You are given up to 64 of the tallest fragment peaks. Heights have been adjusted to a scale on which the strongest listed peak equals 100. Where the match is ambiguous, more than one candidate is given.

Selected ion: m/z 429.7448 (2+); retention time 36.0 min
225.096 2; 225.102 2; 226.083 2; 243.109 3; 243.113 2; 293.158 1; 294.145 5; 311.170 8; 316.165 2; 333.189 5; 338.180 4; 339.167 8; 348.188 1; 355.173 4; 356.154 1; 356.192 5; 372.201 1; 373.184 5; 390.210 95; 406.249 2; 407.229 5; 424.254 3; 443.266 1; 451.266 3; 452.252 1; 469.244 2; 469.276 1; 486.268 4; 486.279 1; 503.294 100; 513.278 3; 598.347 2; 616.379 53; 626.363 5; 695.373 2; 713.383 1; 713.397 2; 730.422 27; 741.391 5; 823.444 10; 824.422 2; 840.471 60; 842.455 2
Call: QNILGGTR, high
PTMs: none | Share of listed intensity explained: 71% | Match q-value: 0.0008 | Neutral mass: 857.475 Da
Peak identities:
- y3, 333.189
- y4, 390.210
- y5, 503.294
- y6, 616.379
- y7, 730.422
- b2, 243.109
- b3, 356.192
- b4, 469.276
- y3-NH3, 316.165
- y4-H2O, 372.201
- y4-NH3, 373.184
- y5-NH3, 486.268
- y7-NH3, 713.397
- b2-H2O, 225.096
- b2-NH3, 226.083
- b3-H2O, 338.180
- b3-NH3, 339.167
- b4-H2O, 451.266
- b4-NH3, 452.252

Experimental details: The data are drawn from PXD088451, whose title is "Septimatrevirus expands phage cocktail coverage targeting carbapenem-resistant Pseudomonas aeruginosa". The digesting enzyme was trypsin. Spectra were acquired on timsTOF HT.